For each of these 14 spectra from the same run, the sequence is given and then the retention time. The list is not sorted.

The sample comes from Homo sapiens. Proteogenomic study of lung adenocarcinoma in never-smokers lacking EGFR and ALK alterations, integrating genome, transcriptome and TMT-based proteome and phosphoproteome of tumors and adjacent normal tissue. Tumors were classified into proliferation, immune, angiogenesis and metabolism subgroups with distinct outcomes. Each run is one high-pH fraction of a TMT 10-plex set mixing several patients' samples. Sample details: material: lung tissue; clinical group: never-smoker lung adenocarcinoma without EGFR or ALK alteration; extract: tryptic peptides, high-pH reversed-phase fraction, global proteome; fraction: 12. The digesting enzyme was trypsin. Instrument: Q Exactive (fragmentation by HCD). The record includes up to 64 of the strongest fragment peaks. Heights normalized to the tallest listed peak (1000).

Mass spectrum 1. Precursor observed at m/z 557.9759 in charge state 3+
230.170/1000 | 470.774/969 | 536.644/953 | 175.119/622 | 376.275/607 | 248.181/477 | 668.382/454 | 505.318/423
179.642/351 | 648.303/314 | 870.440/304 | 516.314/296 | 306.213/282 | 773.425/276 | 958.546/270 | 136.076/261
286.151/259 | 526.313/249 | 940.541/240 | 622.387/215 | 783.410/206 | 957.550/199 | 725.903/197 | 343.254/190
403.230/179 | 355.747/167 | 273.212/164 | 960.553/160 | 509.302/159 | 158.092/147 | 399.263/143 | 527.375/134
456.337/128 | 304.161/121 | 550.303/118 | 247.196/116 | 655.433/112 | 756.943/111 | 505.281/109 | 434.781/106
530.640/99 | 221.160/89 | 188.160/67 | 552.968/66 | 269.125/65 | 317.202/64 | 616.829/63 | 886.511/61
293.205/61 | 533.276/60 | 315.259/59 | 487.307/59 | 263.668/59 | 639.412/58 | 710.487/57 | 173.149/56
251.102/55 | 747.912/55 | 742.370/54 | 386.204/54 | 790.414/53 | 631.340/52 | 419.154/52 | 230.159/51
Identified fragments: imm Y at 136.076; whole tag at 230.170; y1 at 376.275; y2-H2O at 487.307; y2 at 505.318; parent-CH4SO 3+ at 536.644; b4-CH4SO at 639.412; y3 at 668.382; y4 at 783.410; y5 at 870.440; b7-CH4SO at 940.541
Proposed peptide: [+229.1629]-RM[+15.9949]GIVSDYEK[+229.1629]
Probability correct: 99%
Other candidates: n/a
Recorded at 102.4 min

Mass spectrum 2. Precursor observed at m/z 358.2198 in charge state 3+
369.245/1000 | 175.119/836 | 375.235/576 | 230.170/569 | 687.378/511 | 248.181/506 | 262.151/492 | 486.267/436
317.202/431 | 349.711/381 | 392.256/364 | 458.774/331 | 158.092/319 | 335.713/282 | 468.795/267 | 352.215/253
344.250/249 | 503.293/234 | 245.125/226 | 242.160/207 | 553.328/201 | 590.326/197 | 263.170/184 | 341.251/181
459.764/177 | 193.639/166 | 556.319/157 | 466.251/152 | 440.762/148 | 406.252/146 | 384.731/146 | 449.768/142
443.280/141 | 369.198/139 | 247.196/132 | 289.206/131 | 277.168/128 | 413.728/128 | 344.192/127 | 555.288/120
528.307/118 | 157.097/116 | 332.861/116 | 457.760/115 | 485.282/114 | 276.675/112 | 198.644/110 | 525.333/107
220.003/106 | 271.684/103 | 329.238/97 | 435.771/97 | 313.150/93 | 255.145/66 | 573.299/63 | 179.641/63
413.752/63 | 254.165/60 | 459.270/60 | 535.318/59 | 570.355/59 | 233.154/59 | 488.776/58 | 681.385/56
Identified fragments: y1-NH3 at 158.092; y1 at 175.119; b1 2+ at 193.639; whole tag at 230.170; y2-NH3 at 245.125; y2 at 262.151; b3-H2O 2+ at 276.675; b3-NH3 2+ at 277.168; int(PSQ) at 313.150; y6 2+ at 344.192; b4 2+ at 349.711; parent-H2O 3+ at 352.215; y3 at 375.235; b5 2+ at 406.252; b6-H2O 2+ at 440.762; b6 2+ at 449.768; y4-H2O at 485.282; y4-NH3 at 486.267; y4 at 503.293; b3-NH3 at 553.328; b3 at 570.355; y5-NH3 at 573.299; y5 at 590.326; b4-NH3 at 681.385; y6 at 687.378
Proposed peptide: [+229.1629]-RPSQLSR
Probability correct: 99%
Other candidates: n/a
Recorded at 68.3 min

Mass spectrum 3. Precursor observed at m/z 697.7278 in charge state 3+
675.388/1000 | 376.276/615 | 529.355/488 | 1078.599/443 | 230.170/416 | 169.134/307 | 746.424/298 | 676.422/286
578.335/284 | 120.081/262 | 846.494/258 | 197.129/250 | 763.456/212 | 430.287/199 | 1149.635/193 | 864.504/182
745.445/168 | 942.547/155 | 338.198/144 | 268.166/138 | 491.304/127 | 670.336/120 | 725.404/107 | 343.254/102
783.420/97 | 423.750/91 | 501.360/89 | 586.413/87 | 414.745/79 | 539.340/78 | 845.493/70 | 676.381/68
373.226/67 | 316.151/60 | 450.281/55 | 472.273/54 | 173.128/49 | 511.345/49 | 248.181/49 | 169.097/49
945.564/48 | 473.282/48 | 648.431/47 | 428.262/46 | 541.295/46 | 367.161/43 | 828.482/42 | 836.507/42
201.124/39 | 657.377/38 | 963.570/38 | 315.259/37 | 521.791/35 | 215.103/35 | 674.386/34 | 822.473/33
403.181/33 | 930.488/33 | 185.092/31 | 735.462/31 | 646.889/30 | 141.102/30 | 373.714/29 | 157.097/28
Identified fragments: imm F at 120.081; int(AP-CO) at 141.102; int(PS-CO) at 157.097; int(AP) at 169.097; int(PV-CO) at 169.134; int(TV-CO) at 173.128; int(PS) at 185.092; int(PV) at 197.129; int(TV) at 201.124; int(VD) at 215.103; whole tag at 230.170; int(APV) at 268.166; a1 at 315.259; int(TVD) at 316.151; y4 2+ at 338.198; b1 at 343.254; y5 2+ at 373.714; y1 at 376.276; int(STVD) at 403.181; b2 at 430.287; y2 at 491.304; a3 at 501.360; b3-H2O at 511.345; b3 at 529.355; y3 at 578.335; a4 at 648.431; y4-H2O at 657.377; y4 at 675.388; b4 at 676.422; a5 at 735.462; b5-H2O at 745.445; y5 at 746.424; b5 at 763.456; a6 at 836.507; y6 at 845.493; b6-H2O at 846.494; b6 at 864.504; y7 at 942.547; b7-H2O at 945.564; b7 at 963.570; b8 at 1078.599; b9 at 1149.635
Proposed peptide: [+229.1629]-LSVFSTVDAPVAPSDK[+229.1629]
Probability correct: 99%
Other candidates: n/a
Recorded at 161.3 min

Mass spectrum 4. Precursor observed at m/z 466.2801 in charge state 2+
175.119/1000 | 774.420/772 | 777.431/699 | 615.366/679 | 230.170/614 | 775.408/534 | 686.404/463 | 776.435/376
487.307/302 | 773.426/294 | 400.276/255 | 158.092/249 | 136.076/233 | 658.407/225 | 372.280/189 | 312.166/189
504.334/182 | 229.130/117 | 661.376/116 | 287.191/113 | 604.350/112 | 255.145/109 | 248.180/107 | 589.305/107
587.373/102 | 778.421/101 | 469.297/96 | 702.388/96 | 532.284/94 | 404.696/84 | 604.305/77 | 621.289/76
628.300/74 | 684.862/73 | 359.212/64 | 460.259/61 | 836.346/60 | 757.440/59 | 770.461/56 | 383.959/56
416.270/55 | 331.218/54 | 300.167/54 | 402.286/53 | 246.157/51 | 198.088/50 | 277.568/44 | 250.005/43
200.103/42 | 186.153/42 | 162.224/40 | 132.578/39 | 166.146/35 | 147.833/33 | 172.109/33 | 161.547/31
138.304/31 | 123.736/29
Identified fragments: y1-NH3 at 158.092; y1 at 175.119; y2-NH3 at 229.130; whole tag at 230.170; y2 at 246.157; b1 at 287.191; y3-NH3 at 300.167; a2 at 372.280; b2 at 400.276; b3-H2O at 469.297; b3 at 487.307; y5 at 532.284; a4 at 587.373; b4 at 615.366; a5 at 658.407; b5 at 686.404; b6 at 757.440
Proposed peptide: [+229.1629]-GISQAAR
Probability correct: 98%
Other candidates: n/a
Recorded at 77.0 min

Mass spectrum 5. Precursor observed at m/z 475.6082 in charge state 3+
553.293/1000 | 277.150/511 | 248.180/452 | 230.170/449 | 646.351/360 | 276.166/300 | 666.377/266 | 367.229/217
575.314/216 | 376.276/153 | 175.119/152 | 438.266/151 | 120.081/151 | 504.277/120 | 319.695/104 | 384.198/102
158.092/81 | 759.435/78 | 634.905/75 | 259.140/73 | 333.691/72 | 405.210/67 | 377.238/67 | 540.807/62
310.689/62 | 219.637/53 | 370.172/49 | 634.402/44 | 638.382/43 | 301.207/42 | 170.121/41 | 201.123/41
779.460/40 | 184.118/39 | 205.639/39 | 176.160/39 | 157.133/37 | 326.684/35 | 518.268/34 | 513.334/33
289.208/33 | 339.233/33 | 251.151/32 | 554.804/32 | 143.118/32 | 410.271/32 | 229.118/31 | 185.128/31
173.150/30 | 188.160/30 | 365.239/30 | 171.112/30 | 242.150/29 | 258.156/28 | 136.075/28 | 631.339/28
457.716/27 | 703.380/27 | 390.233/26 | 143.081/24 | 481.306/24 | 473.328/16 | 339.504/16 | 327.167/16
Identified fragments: int(AA) at 143.081; int(AV-CO) at 143.118; int(LA-CO) at 157.133; y1-NH3 at 158.092; int(AV) at 171.112; y1 at 175.119; b1 2+ at 184.118; int(LA) at 185.128; int(DI-CO) at 201.123; b2 2+ at 219.637; int(DI) at 229.118; whole tag at 230.170; int(AAV) at 242.150; y2-H2O at 258.156; y2-NH3 at 259.140; y2 at 276.166; b3 2+ at 277.150; b4 2+ at 333.691; a1 at 339.233; b1 at 367.229; b5 2+ at 390.233; y3 at 405.210; a2 at 410.271; b2 at 438.266; y4 at 504.277; b3 at 553.293; y5 at 575.314; a4 at 638.382; y6 at 646.351; b4 at 666.377; y7 at 759.435; b5 at 779.460
Proposed peptide: [+229.1629]-HADILAAVETR
Probability correct: 99%
Other candidates: n/a
Recorded at 124.0 min

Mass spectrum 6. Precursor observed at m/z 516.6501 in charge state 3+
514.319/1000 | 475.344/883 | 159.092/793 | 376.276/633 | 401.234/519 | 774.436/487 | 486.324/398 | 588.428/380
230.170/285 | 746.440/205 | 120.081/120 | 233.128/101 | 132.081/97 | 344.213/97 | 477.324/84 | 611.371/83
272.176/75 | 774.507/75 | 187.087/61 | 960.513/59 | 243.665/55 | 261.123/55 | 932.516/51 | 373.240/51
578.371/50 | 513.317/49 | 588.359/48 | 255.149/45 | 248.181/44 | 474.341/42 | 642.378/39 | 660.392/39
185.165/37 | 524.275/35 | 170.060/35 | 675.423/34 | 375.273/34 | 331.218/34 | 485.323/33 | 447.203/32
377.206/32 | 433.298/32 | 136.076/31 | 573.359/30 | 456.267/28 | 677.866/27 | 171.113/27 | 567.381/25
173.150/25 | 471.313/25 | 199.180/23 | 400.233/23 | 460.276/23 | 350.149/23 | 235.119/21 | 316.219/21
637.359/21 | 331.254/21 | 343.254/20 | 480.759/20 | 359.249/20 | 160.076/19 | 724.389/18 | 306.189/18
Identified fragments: imm Y at 136.076; imm W at 159.092; int(GI) at 171.113; whole tag at 230.170; int(PY-CO) at 233.128; int(PY) at 261.123; a1 at 316.219; b1 at 344.213; int(YW) at 350.149; y1-NH3 at 359.249; a2 at 373.240; y1 at 376.276; b2 at 401.234; int(PYW) at 447.203; y2 at 475.344; a3 at 486.324; b3 at 514.319; y3 at 588.428; b4 at 611.371; a5 at 746.440; b5 at 774.436; y4 at 774.507; a6 at 932.516; b6 at 960.513
Proposed peptide: [+229.1629]-NGIPYWIVK[+229.1629]
Probability correct: 99%
Other candidates: n/a
Recorded at 163.5 min

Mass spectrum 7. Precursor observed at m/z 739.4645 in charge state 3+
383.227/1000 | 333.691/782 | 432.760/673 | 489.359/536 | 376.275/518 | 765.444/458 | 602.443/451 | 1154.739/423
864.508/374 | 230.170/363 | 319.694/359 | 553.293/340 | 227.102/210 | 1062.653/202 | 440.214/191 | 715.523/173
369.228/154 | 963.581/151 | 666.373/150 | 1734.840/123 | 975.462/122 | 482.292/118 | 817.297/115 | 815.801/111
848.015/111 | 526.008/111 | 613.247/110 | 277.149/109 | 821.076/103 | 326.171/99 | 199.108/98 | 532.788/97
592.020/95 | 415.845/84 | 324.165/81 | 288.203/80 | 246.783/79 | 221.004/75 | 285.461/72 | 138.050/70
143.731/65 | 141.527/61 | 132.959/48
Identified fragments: int(PE-CO) at 199.108; int(PE) at 227.102; whole tag at 230.170; b3 2+ at 277.149; int(VPE) at 326.171; b4 2+ at 333.691; y1 at 376.275; b5 2+ at 383.227; b6 2+ at 432.760; int(PEVN) at 440.214; b7 2+ at 482.292; y2 at 489.359; b3 at 553.293; y3 at 602.443; b4 at 666.373; y4 at 715.523; b5 at 765.444; b6 at 864.508; b7 at 963.581; b8 at 1062.653; y8 at 1154.739
Proposed peptide: [+229.1629]-GHEIVVVVPEVNLLLK[+229.1629]
Probability correct: 99%
Other candidates: n/a
Recorded at 168.4 min

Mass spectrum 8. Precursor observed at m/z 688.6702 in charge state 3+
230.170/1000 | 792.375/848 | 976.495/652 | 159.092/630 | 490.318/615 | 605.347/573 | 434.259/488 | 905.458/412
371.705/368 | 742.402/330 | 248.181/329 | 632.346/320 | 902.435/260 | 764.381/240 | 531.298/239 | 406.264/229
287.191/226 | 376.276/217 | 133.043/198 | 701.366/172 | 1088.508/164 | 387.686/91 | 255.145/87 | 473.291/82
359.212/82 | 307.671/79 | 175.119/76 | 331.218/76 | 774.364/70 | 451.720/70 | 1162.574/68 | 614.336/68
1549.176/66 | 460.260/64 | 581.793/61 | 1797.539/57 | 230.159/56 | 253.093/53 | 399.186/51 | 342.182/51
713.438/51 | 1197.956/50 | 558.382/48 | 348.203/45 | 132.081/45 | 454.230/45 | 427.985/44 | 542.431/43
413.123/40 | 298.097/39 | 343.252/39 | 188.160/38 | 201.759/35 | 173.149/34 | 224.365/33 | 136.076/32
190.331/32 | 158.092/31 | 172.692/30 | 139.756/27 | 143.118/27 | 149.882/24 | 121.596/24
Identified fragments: imm C(cam) at 133.043; imm W at 159.092; whole tag at 230.170; int(HD) at 253.093; int(C[+57.0215]H) at 298.097; a1 at 331.218; b1 at 359.212; y4 2+ at 371.705; y1 at 376.276; int(C[+57.0215]HD) at 413.123; y5 2+ at 451.720; b2 at 460.260; y2-NH3 at 473.291; y2 at 490.318; b3 at 531.298; y3 at 605.347; b4-H2O at 614.336; b4 at 632.346; y4 at 742.402; a5 at 764.381; b5-H2O at 774.364; b5 at 792.375; y5 at 902.435; b6 at 905.458; b7 at 976.495; y6 at 1088.508; b8 at 1162.574
Proposed peptide: [+229.1629]-ETATC[+57.0215]LAWC[+57.0215]HDNK[+229.1629]
Probability correct: 99%
Other candidates: n/a
Recorded at 118.0 min

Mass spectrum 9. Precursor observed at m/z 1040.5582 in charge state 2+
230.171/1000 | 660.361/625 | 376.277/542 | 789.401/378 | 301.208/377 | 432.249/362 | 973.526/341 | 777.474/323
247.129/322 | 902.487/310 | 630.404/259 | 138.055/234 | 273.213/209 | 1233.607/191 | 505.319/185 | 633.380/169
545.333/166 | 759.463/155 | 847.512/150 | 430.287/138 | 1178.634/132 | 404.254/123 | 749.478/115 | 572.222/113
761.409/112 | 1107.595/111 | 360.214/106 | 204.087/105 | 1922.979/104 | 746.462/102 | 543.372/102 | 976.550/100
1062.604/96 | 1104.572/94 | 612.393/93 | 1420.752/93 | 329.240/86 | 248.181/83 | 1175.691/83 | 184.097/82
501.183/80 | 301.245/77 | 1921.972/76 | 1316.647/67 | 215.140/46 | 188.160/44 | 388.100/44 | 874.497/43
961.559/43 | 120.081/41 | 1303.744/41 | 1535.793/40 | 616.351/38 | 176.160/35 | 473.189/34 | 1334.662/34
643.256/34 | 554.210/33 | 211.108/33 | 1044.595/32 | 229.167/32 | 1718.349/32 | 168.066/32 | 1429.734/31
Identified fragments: int(TL) at 215.140; whole tag at 230.171; a1 at 273.213; b1 at 301.208; y1 at 376.277; a2 at 404.254; b2 at 432.249; y2 at 505.319; b3 at 545.333; y3-NH3 at 616.351; y3 at 633.380; b4 at 660.361; y4 at 746.462; a5 at 761.409; b5 at 789.401; y5 at 847.512; a6 at 874.497; b6 at 902.487; b7 at 973.526; y6 at 976.550; b8 at 1104.572; y7 at 1107.595; y8 at 1178.634; b9 at 1233.607; b10-H2O at 1316.647; b10 at 1334.662; y10 at 1420.752; b11-H2O at 1429.734; y11 at 1535.793
Proposed peptide: [+229.1629]-AMLDELAMETLQEK[+229.1629]
Probability correct: 99%
Other candidates: n/a
Recorded at 174.6 min

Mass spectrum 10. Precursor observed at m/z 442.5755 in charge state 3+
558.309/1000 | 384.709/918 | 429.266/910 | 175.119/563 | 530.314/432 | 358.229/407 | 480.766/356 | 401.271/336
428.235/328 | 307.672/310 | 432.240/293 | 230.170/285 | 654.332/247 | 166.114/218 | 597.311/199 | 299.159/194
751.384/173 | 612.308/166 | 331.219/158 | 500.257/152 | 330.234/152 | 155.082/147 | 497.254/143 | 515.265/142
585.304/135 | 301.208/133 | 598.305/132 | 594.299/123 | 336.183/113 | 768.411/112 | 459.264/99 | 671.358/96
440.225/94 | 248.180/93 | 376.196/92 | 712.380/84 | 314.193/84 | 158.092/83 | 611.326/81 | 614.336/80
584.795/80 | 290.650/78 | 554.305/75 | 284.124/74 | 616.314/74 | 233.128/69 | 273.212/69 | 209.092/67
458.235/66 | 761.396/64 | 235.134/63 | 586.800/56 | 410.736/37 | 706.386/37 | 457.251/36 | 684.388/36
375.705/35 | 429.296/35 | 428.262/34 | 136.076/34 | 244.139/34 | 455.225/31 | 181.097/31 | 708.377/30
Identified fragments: int(PG) at 155.082; y1-NH3 at 158.092; y2 2+ at 166.114; y1 at 175.119; whole tag at 230.170; a1 at 273.212; int(EPG) at 284.124; y5-NH3 2+ at 299.159; b1 at 301.208; y5 2+ at 307.672; y2-NH3 at 314.193; a2 at 330.234; y2 at 331.219; y6 2+ at 336.183; b2 at 358.229; y7-H2O 2+ at 375.705; y7-NH3 2+ at 376.196; y7 2+ at 384.709; a3 at 401.271; b3 at 429.266; y8-H2O 2+ at 440.225; y4-NH3 at 500.257; a4 at 530.314; b4 at 558.309; int(PGPGER) at 594.299; y5-NH3 at 597.311; y5 at 614.336; y6-NH3 at 654.332; y6 at 671.358; a6 at 684.388; b6 at 712.380; y7-NH3 at 751.384; y7 at 768.411
Proposed peptide: [+229.1629]-AGAEPGPGERR
Probability correct: 99%
Other candidates: n/a
Recorded at 65.1 min

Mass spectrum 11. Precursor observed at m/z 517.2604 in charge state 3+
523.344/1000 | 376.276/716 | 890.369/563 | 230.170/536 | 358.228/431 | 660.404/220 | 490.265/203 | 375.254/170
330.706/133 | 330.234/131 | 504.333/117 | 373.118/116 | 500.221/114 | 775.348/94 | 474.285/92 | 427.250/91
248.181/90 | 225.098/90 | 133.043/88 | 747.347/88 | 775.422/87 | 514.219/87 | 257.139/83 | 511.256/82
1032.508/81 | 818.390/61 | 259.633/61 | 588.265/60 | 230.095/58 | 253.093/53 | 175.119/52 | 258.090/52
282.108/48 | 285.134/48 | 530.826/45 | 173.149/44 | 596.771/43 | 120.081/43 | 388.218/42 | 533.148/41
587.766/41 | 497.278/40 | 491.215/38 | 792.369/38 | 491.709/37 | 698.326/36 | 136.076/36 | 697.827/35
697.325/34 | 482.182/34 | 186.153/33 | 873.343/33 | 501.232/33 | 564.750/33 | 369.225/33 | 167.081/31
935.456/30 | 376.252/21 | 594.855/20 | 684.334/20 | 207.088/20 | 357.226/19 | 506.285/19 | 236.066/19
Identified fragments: imm F at 120.081; imm C(cam) at 133.043; int(DH-CO) at 225.098; int(C[+57.0215]P-CO) at 230.095; whole tag at 230.170; int(DH) at 253.093; int(HF-CO) at 257.139; int(C[+57.0215]P) at 258.090; int(HF) at 285.134; a1 at 330.234; y3 2+ at 330.706; b1 at 358.228; int(PC[+57.0215]D) at 373.118; y1 at 376.276; y4 2+ at 388.218; a2 at 490.265; b2-NH3 at 501.232; parent-H2O 3+ at 511.256; b6 2+ at 514.219; y2 at 523.344; int(C[+57.0215]PC[+57.0215]D) at 533.148; y7-H2O 2+ at 587.766; y7-NH3 2+ at 588.265; y7 2+ at 596.771; y3 at 660.404; a4 at 747.347; b4 at 775.348; y4 at 775.422; b5-NH3 at 873.343; b5 at 890.369; y5 at 935.456; y6 at 1032.508
Proposed peptide: [+229.1629]-QC[+57.0215]PC[+57.0215]DHFK[+229.1629]
Probability correct: 99%
Other candidates: n/a
Recorded at 93.1 min

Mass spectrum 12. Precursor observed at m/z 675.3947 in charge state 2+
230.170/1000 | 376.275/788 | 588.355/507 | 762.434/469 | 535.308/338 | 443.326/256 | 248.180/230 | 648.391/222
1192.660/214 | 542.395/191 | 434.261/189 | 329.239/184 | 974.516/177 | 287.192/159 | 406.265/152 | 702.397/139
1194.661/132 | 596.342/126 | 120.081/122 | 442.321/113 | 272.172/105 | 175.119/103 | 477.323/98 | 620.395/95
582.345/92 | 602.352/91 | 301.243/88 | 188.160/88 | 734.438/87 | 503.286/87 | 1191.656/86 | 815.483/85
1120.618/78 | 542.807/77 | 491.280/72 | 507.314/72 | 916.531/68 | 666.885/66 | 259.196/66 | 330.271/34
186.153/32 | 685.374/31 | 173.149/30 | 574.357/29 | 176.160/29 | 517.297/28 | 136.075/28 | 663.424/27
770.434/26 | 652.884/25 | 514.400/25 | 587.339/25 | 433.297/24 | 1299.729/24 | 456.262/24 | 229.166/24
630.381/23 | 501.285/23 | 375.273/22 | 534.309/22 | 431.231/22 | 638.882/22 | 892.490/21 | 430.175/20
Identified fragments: imm F at 120.081; whole tag at 230.170; a1 at 259.196; b1 at 287.192; y1 at 376.275; a2 at 406.265; b2 at 434.261; a3 at 507.314; b3-H2O at 517.297; b3 at 535.308; y3 at 588.355; a4 at 620.395; b4-H2O at 630.381; b4 at 648.391; parent-NH3 2+ at 666.885; y4-NH3 at 685.374; y4 at 702.397; a5 at 734.438; b5 at 762.434; y5 at 815.483; y6 at 916.531; b7 at 974.516
Proposed peptide: [+229.1629]-GFTLNPDK[+229.1629]
Probability correct: 99%
Other candidates: n/a
Recorded at 136.0 min

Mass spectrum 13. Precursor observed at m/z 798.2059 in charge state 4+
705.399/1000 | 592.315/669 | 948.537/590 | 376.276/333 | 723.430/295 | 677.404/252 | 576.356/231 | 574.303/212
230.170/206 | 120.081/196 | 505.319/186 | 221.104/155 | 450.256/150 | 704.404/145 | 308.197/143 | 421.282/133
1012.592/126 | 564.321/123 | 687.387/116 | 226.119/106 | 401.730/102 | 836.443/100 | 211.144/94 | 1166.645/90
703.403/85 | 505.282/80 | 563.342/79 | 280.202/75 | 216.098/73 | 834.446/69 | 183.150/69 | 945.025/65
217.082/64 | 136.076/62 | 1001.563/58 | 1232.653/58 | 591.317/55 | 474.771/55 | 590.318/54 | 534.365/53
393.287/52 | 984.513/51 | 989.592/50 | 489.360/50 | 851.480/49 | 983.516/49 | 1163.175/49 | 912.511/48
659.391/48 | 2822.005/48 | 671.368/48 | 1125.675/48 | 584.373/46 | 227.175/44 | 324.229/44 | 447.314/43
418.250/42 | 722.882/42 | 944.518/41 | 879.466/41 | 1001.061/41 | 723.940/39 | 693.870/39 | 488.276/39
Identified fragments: imm F at 120.081; int(IP-CO) at 183.150; int(IP) at 211.144; int(PQ) at 226.119; int(II) at 227.175; whole tag at 230.170; int(IPP) at 308.197; int(PII) at 324.229; y1 at 376.276; b2 at 418.250; int(IPPI) at 421.282; y6 2+ at 474.771; b3 at 505.282; y2 at 505.319; int(PPIIL) at 534.365; a4 at 564.321; b4-H2O at 574.303; y3 at 576.356; b4 at 592.315; a5 at 677.404; b5-H2O at 687.387; b5 at 705.399; y4 at 723.430; y5 at 851.480; y6 at 948.537; b8 at 1012.592; b9 at 1125.675; y8 at 1166.645
Proposed peptide: [+229.1629]-TSSSIPPIILLQFLHM[+15.9949]AFPQFAEK[+229.1629]
Probability correct: 90%
Other candidates: n/a
Recorded at 178.4 min

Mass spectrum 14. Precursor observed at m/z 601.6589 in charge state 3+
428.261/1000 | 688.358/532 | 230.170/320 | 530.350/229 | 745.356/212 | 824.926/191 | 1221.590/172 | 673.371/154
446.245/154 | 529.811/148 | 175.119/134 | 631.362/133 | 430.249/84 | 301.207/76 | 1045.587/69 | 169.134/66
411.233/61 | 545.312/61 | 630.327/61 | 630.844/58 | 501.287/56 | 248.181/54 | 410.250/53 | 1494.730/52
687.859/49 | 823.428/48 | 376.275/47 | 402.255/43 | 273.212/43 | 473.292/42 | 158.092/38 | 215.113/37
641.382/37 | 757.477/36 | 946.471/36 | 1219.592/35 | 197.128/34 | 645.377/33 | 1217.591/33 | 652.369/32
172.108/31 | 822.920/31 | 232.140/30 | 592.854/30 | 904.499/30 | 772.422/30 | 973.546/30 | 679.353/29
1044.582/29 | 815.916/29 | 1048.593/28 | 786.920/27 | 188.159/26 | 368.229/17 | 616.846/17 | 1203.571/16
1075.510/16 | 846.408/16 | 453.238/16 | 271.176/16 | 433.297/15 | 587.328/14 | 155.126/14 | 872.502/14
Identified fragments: y1-NH3 at 158.092; int(PV-CO) at 169.134; y1 at 175.119; int(PV) at 197.128; y2-NH3 at 215.113; whole tag at 230.170; y2 at 232.140; a1 at 273.212; b1 at 301.207; a2 at 402.255; y4-H2O at 410.250; y4-NH3 at 411.233; y4 at 428.261; b2 at 430.249; a3 at 473.292; b3 at 501.287; y8 2+ at 529.811; y9 2+ at 587.328; b4 at 630.327; b8 2+ at 630.844; int(DTGK[+229.1629]) at 631.362; b9-H2O 2+ at 679.353; b9 2+ at 688.358; b5 at 745.356; b6 at 846.408
Proposed peptide: [+229.1629]-AEAEDTGK[+229.1629]DPVGR
Probability correct: 99%
Other candidates: n/a
Recorded at 92.5 min